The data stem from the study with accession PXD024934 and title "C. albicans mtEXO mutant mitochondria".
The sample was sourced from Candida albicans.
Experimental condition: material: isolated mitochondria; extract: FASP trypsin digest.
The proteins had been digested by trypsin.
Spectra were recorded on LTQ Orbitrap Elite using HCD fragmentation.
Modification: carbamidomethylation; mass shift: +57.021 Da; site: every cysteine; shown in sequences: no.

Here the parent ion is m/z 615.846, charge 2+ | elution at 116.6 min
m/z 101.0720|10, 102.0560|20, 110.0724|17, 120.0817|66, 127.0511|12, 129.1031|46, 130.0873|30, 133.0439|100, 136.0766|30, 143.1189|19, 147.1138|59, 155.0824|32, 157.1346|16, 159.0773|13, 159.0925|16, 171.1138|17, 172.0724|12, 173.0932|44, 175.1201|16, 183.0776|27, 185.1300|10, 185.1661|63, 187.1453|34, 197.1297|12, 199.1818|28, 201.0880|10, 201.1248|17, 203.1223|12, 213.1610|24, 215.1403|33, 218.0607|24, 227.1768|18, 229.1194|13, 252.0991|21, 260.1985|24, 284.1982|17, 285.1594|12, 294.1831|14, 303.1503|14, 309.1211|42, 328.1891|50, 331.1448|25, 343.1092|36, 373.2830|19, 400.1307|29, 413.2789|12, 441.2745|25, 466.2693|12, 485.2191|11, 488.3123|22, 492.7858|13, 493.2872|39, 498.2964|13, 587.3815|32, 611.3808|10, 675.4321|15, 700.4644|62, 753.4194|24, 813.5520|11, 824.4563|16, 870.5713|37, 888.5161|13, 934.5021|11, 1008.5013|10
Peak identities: {"y1": 147.1138, "y2": 260.1985, "y3": 373.2830, "y4": 488.3123, "y5": 587.3815, "y6": 700.4644, "y7": 813.5520, "y8": 870.5713, "b2": 201.0880, "y1-18": 129.1031, "y1-17": 130.0873, "b2-18": 183.0776, "b3-18": 343.1092, "b4-18": 400.1307, "a1": 102.0560, "a2": 173.0932, "int GII": 284.1982, "int IVD": 328.1891, "int CGI": 331.1448, "int IIVD": 441.2745, "immonium C(cam)": 133.0439}
Putative peptide: EACGIIVDLIK
ID confidence: confident, 99%
PTMs: only the fixed ones | Chemical formula: C54H95N13O17S | Calculated mass: 1229.6690 Da | Matched intensity: 46% | Bonds covered: 9 of 10 | Protein's organism: Candida albicans | Residues the ladder does not order: E1-A2